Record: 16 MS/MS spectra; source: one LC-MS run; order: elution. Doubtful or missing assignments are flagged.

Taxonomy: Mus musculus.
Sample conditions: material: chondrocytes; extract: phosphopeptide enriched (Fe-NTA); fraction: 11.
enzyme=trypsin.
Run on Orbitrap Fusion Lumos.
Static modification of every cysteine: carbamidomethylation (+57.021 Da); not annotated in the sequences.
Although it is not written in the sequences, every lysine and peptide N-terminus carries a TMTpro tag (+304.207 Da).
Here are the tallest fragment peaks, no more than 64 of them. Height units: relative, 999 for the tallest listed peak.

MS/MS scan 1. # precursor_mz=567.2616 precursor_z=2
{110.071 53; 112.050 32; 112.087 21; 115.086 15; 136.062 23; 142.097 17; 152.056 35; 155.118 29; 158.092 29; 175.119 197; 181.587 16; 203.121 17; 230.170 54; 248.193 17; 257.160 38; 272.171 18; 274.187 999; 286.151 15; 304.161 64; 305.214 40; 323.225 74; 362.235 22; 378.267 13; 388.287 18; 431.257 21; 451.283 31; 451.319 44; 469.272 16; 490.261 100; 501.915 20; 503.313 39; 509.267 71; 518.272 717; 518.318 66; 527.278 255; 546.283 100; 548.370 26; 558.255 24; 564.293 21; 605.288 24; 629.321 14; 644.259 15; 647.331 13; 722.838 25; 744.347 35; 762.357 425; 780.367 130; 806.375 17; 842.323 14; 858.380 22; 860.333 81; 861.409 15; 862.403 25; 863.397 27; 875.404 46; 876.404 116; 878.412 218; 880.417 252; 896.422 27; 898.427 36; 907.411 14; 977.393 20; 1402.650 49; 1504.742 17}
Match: GS(ph)DTDVR
Conf.: almost certain
Also possible: none found
Modified residues: phosphorylation on S2 | Precursor error: +0.0 ppm
Matched peaks: 112.09 is imm. R-NH3; 158.09 is y1-NH3; 175.12 is y1; 257.16 is y2-NH3; 274.19 is y2; 305.21 is intact tag; 362.24 is b1; 431.26 is b2-H3PO4; 490.26 is y4; 518.27 is parent-H3PO4++; 546.28 is b3-H3PO4; 558.26 is parent-H2O++; 605.29 is y5; 644.26 is b3; 647.33 is b4-H3PO4; 762.36 is b5-H3PO4; 842.32 is b5-H2O; 860.33 is b5

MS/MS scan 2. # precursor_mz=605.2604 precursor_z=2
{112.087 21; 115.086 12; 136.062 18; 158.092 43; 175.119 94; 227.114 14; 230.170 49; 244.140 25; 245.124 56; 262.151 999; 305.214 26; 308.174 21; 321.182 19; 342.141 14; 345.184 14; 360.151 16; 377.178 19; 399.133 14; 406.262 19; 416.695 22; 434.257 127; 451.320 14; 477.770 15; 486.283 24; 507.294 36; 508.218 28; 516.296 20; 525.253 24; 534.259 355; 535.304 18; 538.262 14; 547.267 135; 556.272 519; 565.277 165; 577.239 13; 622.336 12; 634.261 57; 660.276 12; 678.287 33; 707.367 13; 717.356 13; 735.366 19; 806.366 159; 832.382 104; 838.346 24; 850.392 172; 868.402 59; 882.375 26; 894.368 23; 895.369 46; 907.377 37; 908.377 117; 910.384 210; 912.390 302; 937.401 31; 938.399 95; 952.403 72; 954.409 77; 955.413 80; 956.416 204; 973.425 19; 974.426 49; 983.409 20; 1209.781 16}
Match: ETS(ph)MDSR
Conf.: almost certain
Also possible: none found
Modified residues: phosphorylation on S3 | Precursor error: -0.5 ppm
Matched peaks: 112.09 is imm. R-NH3; 158.09 is y1-NH3; 175.12 is y1; 244.14 is y2-H2O; 245.12 is y2-NH3; 262.15 is y2; 305.21 is intact tag; 360.15 is y3-NH3; 377.18 is y3; 406.26 is a1; 434.26 is b1; 508.22 is y4; 535.30 is b2; 556.27 is parent-H3PO4++; 577.24 is y5-H3PO4; 678.29 is y6-H3PO4; 735.37 is b4-H3PO4; 850.39 is b5-H3PO4

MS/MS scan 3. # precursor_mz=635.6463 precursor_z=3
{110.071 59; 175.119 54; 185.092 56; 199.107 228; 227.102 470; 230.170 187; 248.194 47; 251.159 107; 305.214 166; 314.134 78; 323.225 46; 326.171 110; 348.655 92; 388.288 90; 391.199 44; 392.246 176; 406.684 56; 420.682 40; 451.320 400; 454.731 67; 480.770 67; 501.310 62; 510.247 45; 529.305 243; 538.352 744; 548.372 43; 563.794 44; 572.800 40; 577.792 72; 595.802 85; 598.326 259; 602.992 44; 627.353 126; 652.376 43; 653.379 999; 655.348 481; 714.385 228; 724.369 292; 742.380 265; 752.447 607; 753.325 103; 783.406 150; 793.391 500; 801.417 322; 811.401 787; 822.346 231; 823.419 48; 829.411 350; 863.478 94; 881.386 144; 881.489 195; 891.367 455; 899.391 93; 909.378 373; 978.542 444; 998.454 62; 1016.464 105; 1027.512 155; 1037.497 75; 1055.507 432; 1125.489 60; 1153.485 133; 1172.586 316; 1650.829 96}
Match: SHS(ph)GSSPEVDSK
Conf.: almost certain
Also possible: none found
Modified residues: phosphorylation on S3 | Precursor error: -0.2 ppm
Matched peaks: 110.07 is imm. H; 185.09 is internal SP; 199.11 is internal PE-CO; 227.10 is internal PE; 305.21 is intact tag; 314.13 is internal SPE; 326.17 is internal PEV; 348.66 is b3++; 392.25 is b1; 420.68 is b5++; 451.32 is y1; 480.77 is y6-H2O++; 501.31 is a2; 529.31 is b2; 538.35 is y2; 577.79 is b9-H3PO4++; 598.33 is b3-H3PO4; 602.99 is parent-H3PO4+++; 653.38 is y3; 655.35 is b4-H3PO4; 742.38 is b5-H3PO4; 752.45 is y4; 753.33 is b4; 822.35 is b5-H2O; 829.41 is b6-H3PO4; 863.48 is y5-H2O; 881.49 is y5; 909.38 is b6-H2O; 978.54 is y6; 1055.51 is b8-H3PO4; 1125.49 is a8; 1153.49 is b8

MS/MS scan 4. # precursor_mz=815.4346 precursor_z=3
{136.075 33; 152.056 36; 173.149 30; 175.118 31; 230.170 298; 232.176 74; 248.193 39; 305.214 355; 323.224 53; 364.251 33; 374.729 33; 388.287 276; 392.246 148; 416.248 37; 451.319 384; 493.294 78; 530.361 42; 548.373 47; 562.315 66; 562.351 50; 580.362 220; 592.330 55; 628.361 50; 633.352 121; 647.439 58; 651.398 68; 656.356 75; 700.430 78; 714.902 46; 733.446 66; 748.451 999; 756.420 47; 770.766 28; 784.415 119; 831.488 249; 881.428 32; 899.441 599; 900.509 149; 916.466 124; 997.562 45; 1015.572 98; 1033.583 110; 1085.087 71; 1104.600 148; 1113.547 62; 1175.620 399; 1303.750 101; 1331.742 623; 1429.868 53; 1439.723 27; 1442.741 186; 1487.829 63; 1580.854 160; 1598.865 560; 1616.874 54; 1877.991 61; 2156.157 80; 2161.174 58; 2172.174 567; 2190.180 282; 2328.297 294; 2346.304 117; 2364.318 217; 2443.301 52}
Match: STYQDKPST(ph)PAEK
Conf.: almost certain
Also possible: none found
Modified residues: phosphorylation on T9 | Precursor error: +0.1 ppm
Matched peaks: 136.08 is imm. Y; 305.21 is intact tag; 364.25 is a1; 374.73 is y4++; 392.25 is b1; 416.25 is y5-H3PO4++; 451.32 is y1; 493.29 is b2; 530.36 is internal KP; 562.35 is y2-H2O; 580.36 is y2; 628.36 is a3; 651.40 is y3; 656.36 is b3; 714.90 is b7++; 748.45 is y4; 756.42 is a4; 784.42 is b4; 831.49 is y5-H3PO4; 881.43 is b5-H2O; 899.44 is b5; 1015.57 is y7-H3PO4; 1113.55 is y7; 1303.75 is a6; 1331.74 is b6; 1598.87 is b9-H3PO4

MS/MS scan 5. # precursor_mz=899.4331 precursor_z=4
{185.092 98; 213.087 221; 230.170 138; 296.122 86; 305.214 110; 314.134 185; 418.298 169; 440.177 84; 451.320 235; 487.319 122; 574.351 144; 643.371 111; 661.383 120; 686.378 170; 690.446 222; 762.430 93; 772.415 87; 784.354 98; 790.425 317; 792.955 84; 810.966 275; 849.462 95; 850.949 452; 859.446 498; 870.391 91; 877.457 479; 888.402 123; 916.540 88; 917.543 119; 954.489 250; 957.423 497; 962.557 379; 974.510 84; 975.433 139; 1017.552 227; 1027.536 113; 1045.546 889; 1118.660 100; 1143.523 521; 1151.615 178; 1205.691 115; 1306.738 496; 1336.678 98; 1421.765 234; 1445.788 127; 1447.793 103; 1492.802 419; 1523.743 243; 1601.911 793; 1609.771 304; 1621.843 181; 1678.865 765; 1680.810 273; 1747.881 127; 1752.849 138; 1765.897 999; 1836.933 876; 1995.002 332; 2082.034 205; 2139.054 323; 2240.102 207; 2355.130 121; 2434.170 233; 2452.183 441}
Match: LS(ph)SSESPAPDTGSSAASGEADTSRPGTQQK
Conf.: more likely than not
Also possible: LSS(ph)SESPAPDTGSSAASGEADTSRPGTQQK (less likely)
Matched peaks (top candidate): 185.09 is internal SP; 213.09 is internal PD; 296.12 is internal ESP-H2O; 305.21 is intact tag; 314.13 is internal ESP; 418.30 is b1; 451.32 is y1; 487.32 is b2-H3PO4; 574.35 is b3-H3PO4; 661.38 is b4-H3PO4; 790.43 is b5-H3PO4; 870.39 is b5-H2O; 877.46 is b6-H3PO4; 888.40 is b5; 954.49 is y16++; 957.42 is b6-H2O; 962.56 is y6; 974.51 is b7-H3PO4; 975.43 is b6; 1045.55 is b8-H3PO4; 1118.66 is y7; 1143.52 is b8; 1205.69 is y8; 1306.74 is y9; 1421.77 is y10; 1492.80 is y11; 1621.84 is y12; 1678.87 is y13; 1747.88 is y14-H2O; 1765.90 is y14; 1836.93 is y15; 1995.00 is y17; 2082.03 is y18; 2139.05 is y19; 2240.10 is y20; 2355.13 is y21; 2434.17 is y22-H2O; 2452.18 is y22

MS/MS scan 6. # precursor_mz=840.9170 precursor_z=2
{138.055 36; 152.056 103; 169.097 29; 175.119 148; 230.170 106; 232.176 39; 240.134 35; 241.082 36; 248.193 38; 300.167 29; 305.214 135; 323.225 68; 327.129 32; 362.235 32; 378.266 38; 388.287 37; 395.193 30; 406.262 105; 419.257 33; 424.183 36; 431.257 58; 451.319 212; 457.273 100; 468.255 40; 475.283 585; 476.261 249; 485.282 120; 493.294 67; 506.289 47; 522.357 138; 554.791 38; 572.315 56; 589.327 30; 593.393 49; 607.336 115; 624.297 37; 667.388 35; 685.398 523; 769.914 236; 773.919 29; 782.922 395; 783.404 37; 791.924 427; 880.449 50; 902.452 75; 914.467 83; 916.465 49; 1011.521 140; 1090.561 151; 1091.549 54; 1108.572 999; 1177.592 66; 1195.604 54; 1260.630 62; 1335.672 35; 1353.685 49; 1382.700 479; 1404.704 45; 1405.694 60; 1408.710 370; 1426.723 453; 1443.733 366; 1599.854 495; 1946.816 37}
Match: TS(ph)PPGGDLSPAAAR
Conf.: almost certain
Also possible: none found
Modified residues: phosphorylation on S2 | Precursor error: -0.6 ppm
Matched peaks: 169.10 is internal PA; 175.12 is y1; 240.13 is internal PAA; 300.17 is y3-NH3; 305.21 is intact tag; 327.13 is internal PGGD; 378.27 is a1; 406.26 is b1; 424.18 is internal PPGGD; 468.26 is y5-NH3; 475.28 is b2-H3PO4; 485.28 is y5; 554.79 is y12++; 572.32 is y6; 667.39 is y7-H2O; 685.40 is y7; 783.40 is y8-NH3; 791.92 is parent-H3PO4++; 914.47 is y10; 1011.52 is y11; 1090.56 is y12-H2O; 1091.55 is y12-NH3; 1108.57 is y12; 1177.59 is y13-H3PO4

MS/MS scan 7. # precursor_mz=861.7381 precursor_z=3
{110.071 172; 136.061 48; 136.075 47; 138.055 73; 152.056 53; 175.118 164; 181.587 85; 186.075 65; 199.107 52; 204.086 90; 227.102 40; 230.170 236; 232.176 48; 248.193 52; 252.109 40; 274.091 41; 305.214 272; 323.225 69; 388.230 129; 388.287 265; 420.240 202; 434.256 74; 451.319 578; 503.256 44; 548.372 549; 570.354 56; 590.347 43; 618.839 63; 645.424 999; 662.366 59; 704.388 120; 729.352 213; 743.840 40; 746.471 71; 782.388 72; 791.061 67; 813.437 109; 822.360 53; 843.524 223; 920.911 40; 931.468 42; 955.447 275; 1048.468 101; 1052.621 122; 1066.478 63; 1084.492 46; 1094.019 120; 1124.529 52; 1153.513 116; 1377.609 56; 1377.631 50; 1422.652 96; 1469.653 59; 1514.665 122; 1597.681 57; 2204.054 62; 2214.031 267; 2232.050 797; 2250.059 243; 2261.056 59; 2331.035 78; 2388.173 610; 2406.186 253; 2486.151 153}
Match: DLGNCS(ph)DVDNHEPTPPK
Conf.: almost certain
Also possible: none found
Modified residues: phosphorylation on S6 | Precursor error: -1.7 ppm
Matched peaks: 110.07 is imm. H; 305.21 is intact tag; 420.24 is b1; 451.32 is y1; 548.37 is y2; 590.35 is b3; 645.42 is y3; 704.39 is b4; 746.47 is y4; 843.52 is y5; 920.91 is b14-H3PO4++; 1048.47 is b7-H3PO4

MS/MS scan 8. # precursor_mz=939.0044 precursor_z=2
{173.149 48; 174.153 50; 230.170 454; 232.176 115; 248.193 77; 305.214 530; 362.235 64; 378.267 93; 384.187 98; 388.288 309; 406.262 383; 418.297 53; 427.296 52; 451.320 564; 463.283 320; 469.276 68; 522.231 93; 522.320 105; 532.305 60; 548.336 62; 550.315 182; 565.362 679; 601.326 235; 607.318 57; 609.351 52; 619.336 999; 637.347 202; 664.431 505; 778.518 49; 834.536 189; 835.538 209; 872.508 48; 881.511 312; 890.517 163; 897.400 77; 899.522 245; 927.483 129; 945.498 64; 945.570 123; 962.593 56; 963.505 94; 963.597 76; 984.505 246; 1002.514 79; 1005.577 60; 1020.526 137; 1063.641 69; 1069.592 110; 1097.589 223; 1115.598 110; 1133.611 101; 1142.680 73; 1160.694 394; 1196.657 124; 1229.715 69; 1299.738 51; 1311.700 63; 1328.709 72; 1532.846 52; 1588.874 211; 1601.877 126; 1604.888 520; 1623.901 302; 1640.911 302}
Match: TGSS(ph)PTQGIVNK
Conf.: almost certain
Also possible: none found
Modified residues: phosphorylation on S4 | Precursor error: -0.5 ppm
Matched peaks: 305.21 is intact tag; 378.27 is a1; 384.19 is internal PTQG; 406.26 is b1; 451.32 is y1; 463.28 is b2; 522.32 is a3; 532.31 is b3-H2O; 548.34 is y2-NH3; 550.32 is b3; 565.36 is y2; 619.34 is b4-H3PO4; 664.43 is y3; 834.54 is y5; 897.40 is b6-H2O; 945.50 is b7-H3PO4; 945.57 is y6-NH3; 962.59 is y6; 1002.51 is b8-H3PO4; 1063.64 is y7; 1115.60 is b9-H3PO4; 1142.68 is y8-H2O; 1160.69 is y8; 1229.72 is y9-H3PO4; 1328.71 is b11-H3PO4

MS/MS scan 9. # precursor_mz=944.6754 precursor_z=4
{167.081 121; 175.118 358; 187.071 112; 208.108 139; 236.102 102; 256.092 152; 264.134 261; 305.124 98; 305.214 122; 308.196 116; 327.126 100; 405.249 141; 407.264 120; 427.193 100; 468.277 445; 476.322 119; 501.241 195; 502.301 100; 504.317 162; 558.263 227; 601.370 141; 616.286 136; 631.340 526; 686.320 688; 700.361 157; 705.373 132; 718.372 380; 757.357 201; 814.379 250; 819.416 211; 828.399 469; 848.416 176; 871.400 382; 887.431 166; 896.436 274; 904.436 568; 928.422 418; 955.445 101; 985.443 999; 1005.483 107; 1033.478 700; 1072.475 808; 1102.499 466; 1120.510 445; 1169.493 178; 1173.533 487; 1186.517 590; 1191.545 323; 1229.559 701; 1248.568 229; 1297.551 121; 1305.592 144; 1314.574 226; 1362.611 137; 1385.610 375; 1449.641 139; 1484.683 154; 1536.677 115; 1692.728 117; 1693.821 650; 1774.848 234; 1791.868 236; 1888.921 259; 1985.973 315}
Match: YYSEGESAGGGSSSS(ph)PPPPLVAQNSGGGGAAGGGPGDR
Conf.: more likely than not
Also possible: YYSEGESAGGGSSS(ph)SPPPPLVAQNSGGGGAAGGGPGDR (less likely)
Matched peaks (top candidate): 175.12 is y1; 187.07 is internal EG; 305.21 is intact tag; 308.20 is internal PPL; 405.25 is internal PPPL; 407.26 is internal PPLV; 427.19 is y4-NH3; 468.28 is b1; 501.24 is y5; 502.30 is internal PPPPL; 504.32 is internal PPPLV; 558.26 is y6; 601.37 is internal PPPPLV; 631.34 is b2; 686.32 is y8; 700.36 is b3-H2O; 718.37 is b3; 757.36 is y9; 814.38 is y10; 871.40 is y11; 887.43 is y21-H2O++; 896.44 is y21++; 904.44 is b5; 928.42 is y12; 985.44 is y13; 1005.48 is a6; 1033.48 is b6; 1072.48 is y14; 1102.50 is b7-H2O; 1120.51 is b7; 1169.49 is y15-NH3; 1173.53 is b8-H2O; 1186.52 is y15; 1191.55 is b8; 1248.57 is b9; 1297.55 is y16-NH3; 1305.59 is b10; 1314.57 is y16; 1362.61 is b11; 1385.61 is y17; 1449.64 is b12; 1484.68 is y18; 1536.68 is b13; 1692.73 is b15-H3PO4; 1774.85 is y21-NH3; 1791.87 is y21; 1888.92 is y22; 1985.97 is y23

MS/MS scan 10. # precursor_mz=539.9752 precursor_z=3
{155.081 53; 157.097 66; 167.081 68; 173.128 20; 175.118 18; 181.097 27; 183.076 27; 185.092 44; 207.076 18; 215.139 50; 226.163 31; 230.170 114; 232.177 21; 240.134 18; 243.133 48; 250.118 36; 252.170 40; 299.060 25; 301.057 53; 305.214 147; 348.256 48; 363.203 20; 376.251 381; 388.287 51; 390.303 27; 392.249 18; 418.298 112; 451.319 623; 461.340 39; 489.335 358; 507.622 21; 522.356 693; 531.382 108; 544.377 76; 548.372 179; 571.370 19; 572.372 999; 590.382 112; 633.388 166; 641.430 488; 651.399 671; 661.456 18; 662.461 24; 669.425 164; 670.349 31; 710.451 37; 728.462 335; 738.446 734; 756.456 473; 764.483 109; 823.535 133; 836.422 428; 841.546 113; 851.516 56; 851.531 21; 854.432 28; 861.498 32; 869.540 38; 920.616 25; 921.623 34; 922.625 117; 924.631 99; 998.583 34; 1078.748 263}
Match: ALT(ph)PSIEAK
Conf.: almost certain
Also possible: none found
Modified residues: phosphorylation on T3 | Precursor error: +0.1 ppm
Matched peaks: 157.10 is internal PS-CO; 167.08 is internal PS-H2O; 185.09 is internal PS; 215.14 is internal IE-CO; 226.16 is y1++; 243.13 is internal IE; 305.21 is intact tag; 348.26 is a1; 376.25 is b1; 451.32 is y1; 461.34 is a2; 489.34 is b2; 522.36 is y2; 572.37 is b3-H3PO4; 633.39 is y3-H2O; 651.40 is y3; 669.43 is b4-H3PO4; 670.35 is b3; 756.46 is b5-H3PO4; 764.48 is y4; 836.42 is b5-H2O; 851.52 is y5; 854.43 is b5; 869.54 is b6-H3PO4; 998.58 is b7-H3PO4

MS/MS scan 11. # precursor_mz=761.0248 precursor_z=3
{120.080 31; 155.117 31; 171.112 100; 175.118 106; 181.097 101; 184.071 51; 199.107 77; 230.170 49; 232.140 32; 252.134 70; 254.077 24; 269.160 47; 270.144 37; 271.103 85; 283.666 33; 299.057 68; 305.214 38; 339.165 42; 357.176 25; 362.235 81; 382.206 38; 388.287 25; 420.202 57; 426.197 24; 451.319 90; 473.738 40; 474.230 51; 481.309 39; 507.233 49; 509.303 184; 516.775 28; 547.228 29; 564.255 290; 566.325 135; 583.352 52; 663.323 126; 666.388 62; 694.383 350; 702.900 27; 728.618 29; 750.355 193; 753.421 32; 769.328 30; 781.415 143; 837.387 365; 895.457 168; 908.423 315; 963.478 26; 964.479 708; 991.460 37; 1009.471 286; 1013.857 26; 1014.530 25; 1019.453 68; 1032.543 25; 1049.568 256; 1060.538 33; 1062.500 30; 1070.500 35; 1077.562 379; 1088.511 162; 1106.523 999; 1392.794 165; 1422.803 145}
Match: GFGQSNS(ph)LPTASSVGSGMGR
Conf.: almost certain
Also possible: none found
Modified residues: phosphorylation on S7 | Precursor error: -0.2 ppm
Matched peaks: 120.08 is imm. F; 171.11 is internal PT-CO; 175.12 is y1; 181.10 is internal PT-H2O; 199.11 is internal PT; 232.14 is y2; 252.13 is internal PTA-H2O; 270.14 is internal PTA; 305.21 is intact tag; 357.18 is internal PTAS; 362.24 is b1; 420.20 is y4; 481.31 is a2; 507.23 is y5; 509.30 is b2; 547.23 is y6-NH3; 564.26 is y6; 566.33 is b3; 663.32 is y7; 666.39 is a4; 694.38 is b4; 750.36 is y8; 753.42 is a5; 781.42 is b5; 837.39 is y9; 895.46 is b6; 908.42 is y10; 964.48 is b7-H3PO4; 991.46 is y11-H2O; 1009.47 is y11; 1077.56 is b8-H3PO4; 1088.51 is y12-H2O; 1106.52 is y12

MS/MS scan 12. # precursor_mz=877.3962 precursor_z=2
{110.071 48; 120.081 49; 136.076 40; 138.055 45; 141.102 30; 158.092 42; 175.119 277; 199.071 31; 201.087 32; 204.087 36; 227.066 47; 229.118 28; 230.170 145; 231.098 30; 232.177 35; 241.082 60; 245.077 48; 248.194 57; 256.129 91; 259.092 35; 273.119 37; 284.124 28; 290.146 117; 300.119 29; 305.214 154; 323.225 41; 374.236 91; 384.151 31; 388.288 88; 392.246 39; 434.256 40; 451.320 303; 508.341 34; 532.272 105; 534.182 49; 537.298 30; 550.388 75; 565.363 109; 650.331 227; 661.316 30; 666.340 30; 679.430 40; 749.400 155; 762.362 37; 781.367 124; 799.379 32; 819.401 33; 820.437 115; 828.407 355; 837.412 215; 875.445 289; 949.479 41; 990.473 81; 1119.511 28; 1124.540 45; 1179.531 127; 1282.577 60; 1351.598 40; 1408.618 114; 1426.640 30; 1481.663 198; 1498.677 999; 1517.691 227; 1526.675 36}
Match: S(ph)YEDLTELEDR
Conf.: almost certain
Also possible: none found
Modified residues: phosphorylation on S1 | Precursor error: -0.1 ppm
Matched peaks: 136.08 is imm. Y; 158.09 is y1-NH3; 175.12 is y1; 273.12 is y2-NH3; 290.15 is y2; 305.21 is intact tag; 532.27 is y4; 537.30 is b2-H3PO4; 661.32 is y5; 666.34 is b3-H3PO4; 762.36 is y6; 781.37 is b4-H3PO4; 828.41 is parent-H3PO4++; 875.45 is y7; 990.47 is y8; 1119.51 is y9; 1124.54 is b7-H3PO4; 1282.58 is y10

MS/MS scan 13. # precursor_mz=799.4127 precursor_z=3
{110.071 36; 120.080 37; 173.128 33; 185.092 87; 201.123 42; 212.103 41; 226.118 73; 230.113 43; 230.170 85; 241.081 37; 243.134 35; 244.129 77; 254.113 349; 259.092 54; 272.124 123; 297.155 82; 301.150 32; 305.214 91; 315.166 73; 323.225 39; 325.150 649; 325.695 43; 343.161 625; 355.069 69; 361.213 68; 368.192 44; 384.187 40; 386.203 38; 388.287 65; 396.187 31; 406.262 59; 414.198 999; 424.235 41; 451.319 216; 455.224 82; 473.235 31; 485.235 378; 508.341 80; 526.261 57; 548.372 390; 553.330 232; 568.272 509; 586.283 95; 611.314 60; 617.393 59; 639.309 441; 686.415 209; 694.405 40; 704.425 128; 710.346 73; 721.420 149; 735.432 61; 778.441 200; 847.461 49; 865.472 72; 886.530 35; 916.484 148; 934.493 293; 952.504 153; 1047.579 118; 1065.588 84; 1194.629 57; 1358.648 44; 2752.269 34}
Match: TFPAGSSLEEASLSS(ph)PK
Conf.: highly likely
Also possible: TFPAGSSLEEASLS(ph)SPK (less likely)
Modified residues: phosphorylation on S15 | Precursor error: -0.3 ppm
Matched peaks (top candidate): 120.08 is imm. F; 226.12 is internal PAG; 305.21 is intact tag; 406.26 is b1; 451.32 is y1; 548.37 is y2; 553.33 is b2; 617.39 is y3-H3PO4; 704.43 is y4-H3PO4; 721.42 is b4; 778.44 is b5; 847.46 is b6-H2O; 865.47 is b6; 934.49 is b7-H2O; 952.50 is b7; 1047.58 is b8-H2O; 1065.59 is b8; 1194.63 is b9

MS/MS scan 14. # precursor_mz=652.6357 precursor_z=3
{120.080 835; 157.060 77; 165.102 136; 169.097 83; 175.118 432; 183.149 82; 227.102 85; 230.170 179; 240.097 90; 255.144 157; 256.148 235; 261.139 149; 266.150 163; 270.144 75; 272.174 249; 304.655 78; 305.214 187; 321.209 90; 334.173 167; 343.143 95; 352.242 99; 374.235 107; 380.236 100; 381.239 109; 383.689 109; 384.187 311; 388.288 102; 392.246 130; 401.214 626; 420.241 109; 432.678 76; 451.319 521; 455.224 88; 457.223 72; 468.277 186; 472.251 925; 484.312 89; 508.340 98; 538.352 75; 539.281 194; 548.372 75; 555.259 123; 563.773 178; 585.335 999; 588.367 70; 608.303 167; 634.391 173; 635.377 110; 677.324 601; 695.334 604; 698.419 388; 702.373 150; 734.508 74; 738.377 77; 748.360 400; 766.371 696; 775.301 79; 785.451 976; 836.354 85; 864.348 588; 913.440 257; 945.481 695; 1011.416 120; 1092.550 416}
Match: SM(ox)S(ph)SAFCSLLAPER
Conf.: highly likely
Also possible: none found
Modified residues: oxidation on M2 and phosphorylation on S3 | Precursor error: -0.1 ppm
Matched peaks: 120.08 is imm. F; 169.10 is internal AP; 175.12 is y1; 227.10 is internal PE; 305.21 is intact tag; 384.19 is y3-NH3; 392.25 is b1; 401.21 is y3; 455.22 is y4-NH3; 472.25 is y4; 539.28 is b2; 585.34 is y5; 608.30 is b3-H3PO4; 695.33 is b4-H3PO4; 698.42 is y6; 766.37 is b5-H3PO4; 775.30 is b4-H2O; 785.45 is y7; 836.35 is a5; 864.35 is b5; 913.44 is b6-H3PO4; 945.48 is y8; 1011.42 is b6; 1092.55 is y9

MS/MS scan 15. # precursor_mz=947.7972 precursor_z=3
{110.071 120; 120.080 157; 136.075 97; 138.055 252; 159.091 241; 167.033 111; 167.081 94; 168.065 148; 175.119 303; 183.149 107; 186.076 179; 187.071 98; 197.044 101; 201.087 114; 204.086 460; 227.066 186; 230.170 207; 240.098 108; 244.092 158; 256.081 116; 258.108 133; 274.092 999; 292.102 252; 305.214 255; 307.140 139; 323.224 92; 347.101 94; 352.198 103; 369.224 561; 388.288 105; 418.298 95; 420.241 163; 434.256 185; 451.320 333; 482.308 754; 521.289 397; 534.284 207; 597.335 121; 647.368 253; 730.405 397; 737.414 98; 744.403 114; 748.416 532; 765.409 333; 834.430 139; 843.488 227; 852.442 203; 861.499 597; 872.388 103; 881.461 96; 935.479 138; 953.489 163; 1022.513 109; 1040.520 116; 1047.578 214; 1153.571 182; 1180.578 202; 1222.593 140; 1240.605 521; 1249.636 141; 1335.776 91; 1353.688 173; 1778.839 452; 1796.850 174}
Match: ESPFSTSAS(ph)PLLSGSQHFDIPPR
Conf.: almost certain
Also possible: none found
Modified residues: phosphorylation on S9 | Precursor error: -0.3 ppm
Matched peaks: 110.07 is imm. H; 120.08 is imm. F; 175.12 is y1; 305.21 is intact tag; 352.20 is y3-NH3; 369.22 is y3; 434.26 is b1; 482.31 is y4; 521.29 is b2; 597.34 is y5; 737.41 is a4; 744.40 is y6; 765.41 is b4; 834.43 is b5-H2O; 852.44 is b5; 881.46 is y7; 935.48 is b6-H2O; 953.49 is b6; 1022.51 is b7-H2O; 1040.52 is b7; 1153.57 is y10; 1180.58 is b9-H3PO4; 1222.59 is y11-H2O; 1240.61 is y11; 1353.69 is y12

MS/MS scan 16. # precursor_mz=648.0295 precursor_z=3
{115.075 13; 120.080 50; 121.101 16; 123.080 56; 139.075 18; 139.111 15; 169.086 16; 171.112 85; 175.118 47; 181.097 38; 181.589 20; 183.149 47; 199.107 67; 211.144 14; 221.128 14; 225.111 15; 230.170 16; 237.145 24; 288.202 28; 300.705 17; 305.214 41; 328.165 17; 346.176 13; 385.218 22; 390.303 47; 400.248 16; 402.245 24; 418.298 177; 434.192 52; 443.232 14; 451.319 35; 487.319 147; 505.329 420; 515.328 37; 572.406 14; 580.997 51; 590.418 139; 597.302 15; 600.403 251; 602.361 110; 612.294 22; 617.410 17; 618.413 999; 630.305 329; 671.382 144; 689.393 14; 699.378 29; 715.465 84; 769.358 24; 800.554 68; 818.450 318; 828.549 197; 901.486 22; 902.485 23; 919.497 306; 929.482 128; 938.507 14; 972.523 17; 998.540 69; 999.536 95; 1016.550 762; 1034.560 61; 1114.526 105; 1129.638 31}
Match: ISLPLPTFS(ph)SLNLR
Conf.: highly likely
Also possible: none found
Modified residues: phosphorylation on S9 | Precursor error: +0.3 ppm
Matched peaks: 120.08 is imm. F; 171.11 is internal PT-CO; 175.12 is y1; 181.10 is internal PT-H2O; 183.15 is internal LP-CO; 199.11 is internal PT; 211.14 is internal LP; 288.20 is y2; 305.21 is intact tag; 328.17 is internal PTF-H2O; 346.18 is internal PTF; 385.22 is y3-NH3; 390.30 is a1; 402.25 is y3; 418.30 is b1; 487.32 is b2-H2O; 505.33 is b2; 515.33 is y4; 590.42 is a3; 600.40 is b3-H2O; 602.36 is y5; 618.41 is b3; 671.38 is y6-H3PO4; 715.47 is b4; 769.36 is y6; 800.55 is a5; 818.45 is y7-H3PO4; 828.55 is b5; 919.50 is y8-H3PO4; 1016.55 is y9-H3PO4; 1114.53 is y9; 1129.64 is y10-H3PO4